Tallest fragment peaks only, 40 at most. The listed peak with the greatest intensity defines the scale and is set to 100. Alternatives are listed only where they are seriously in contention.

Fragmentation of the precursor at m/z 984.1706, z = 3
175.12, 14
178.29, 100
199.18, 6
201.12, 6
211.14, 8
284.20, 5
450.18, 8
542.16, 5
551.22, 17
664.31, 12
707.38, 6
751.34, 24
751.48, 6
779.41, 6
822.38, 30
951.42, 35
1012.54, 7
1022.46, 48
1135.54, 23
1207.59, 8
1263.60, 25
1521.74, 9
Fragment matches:
- 175.12: y1 +R
- 450.18: y3 +C(+57.02)D
- 551.22: y4 +T
- 664.31: y5 +L
- 751.34: y6 +S
- 822.38: y7 +A
- 951.42: y8 +E
- 1022.46: y9 +A
- 1135.54: y10 +L
- 1263.60: y12 +GA
- 284.20: b3 +LGL
- 1012.54: b10
- 201.12: int(LS)
Possible peptides:
  LGLASSNLQQGFTLSGLGALAEASLTC(+57.02)DR [good, 90%]
Modifications: carbamidomethylation on C27
Error: +1.1 ppm
Intensity explained: 62%
Backbone bonds with an ion: 12 of 28
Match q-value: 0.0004
Source protein: Sulfurtransferase TusD (tusD, Q8X883)
Taxon: Escherichia coli
Neutral mass: 2949.490 Da

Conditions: This one is from Escherichia coli. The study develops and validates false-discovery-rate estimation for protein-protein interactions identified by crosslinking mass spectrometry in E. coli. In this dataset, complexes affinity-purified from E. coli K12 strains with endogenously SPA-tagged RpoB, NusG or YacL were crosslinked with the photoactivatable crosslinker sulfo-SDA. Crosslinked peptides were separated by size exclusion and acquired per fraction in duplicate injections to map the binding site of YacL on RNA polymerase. The protease here was trypsin. MS used: Orbitrap Fusion Lumos.